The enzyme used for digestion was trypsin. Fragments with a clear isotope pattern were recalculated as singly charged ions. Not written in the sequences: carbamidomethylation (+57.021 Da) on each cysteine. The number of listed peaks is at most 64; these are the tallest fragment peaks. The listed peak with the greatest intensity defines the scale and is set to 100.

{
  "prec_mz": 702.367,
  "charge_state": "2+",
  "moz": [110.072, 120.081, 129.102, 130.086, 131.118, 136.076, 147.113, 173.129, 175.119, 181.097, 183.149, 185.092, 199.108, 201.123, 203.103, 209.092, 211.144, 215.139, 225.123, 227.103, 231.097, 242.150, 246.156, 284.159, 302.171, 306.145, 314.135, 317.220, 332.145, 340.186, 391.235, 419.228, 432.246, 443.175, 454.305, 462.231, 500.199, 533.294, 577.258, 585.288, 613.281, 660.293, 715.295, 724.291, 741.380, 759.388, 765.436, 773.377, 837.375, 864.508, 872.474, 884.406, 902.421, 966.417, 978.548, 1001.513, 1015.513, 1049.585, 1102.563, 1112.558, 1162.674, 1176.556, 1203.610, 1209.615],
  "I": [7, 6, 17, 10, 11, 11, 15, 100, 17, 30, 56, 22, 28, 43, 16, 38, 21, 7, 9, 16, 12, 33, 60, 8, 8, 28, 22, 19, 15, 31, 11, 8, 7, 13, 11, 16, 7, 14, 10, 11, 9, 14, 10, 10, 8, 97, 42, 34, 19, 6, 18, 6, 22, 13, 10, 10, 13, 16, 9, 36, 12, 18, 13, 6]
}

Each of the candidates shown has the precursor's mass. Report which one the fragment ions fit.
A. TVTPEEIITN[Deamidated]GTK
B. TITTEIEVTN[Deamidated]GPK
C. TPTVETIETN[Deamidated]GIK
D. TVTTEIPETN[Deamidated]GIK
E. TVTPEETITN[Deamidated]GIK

D, that is, TVTTEIPETN[Deamidated]GIK.

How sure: 99%
Peak identities: 147.113 y1 | 317.220 y3 | 432.246 y4 | 533.294 y5 | 759.388 y7 | 872.474 y8 | 1001.513 y9 | 1102.563 y10 | 1203.610 y11 | 201.123 b2 | 302.171 b3 | 129.102 y1-18 | 130.086 y1-17 | 741.380 y7-18 | 284.159 b3-18 | 173.129 a2 | 314.135 TTE-18 internal | 332.145 TTE internal | 340.186 EIP internal | 443.175 PETN[Deamidated] internal | 500.199 PETN[Deamidated]G internal | 613.281 PETN[Deamidated]GI internal